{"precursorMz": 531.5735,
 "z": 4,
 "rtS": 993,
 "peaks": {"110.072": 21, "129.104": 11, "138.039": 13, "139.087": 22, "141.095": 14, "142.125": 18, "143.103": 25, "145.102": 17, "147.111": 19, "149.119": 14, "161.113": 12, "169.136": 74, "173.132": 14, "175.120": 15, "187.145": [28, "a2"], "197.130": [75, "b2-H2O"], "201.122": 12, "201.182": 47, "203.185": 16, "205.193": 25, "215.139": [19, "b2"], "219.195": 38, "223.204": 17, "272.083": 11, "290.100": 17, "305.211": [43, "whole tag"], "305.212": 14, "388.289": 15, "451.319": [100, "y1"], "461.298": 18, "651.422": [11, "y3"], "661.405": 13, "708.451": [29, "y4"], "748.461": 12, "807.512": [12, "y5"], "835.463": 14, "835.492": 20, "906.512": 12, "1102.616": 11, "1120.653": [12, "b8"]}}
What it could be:
1. ITASSDLK[+304.2054]PVVGSIK[+304.2054], 90%
Formula: C81[13C]14H167N23[15N]2O28 | Calculated mass: 2122.2823 Da | Share of listed intensity explained: 35% | Source protein: Pectinesterase (Ahy_A05g025042, A0A445D7V0) | Position in protein: 438-452 | Order not fixed by the main ion series: I1-T2, A3-K8, P9-V10, S13-I14

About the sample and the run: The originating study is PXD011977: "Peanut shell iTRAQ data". The sample was sourced from Arachis hypogaea. Recorded for this sample: run type: fraction series; material: shell; extract: high-pH reversed-phase peptide fraction; itraq channels: mixed treatment conditions. Digestion of the proteins employed trypsin. Run on TripleTOF 5600.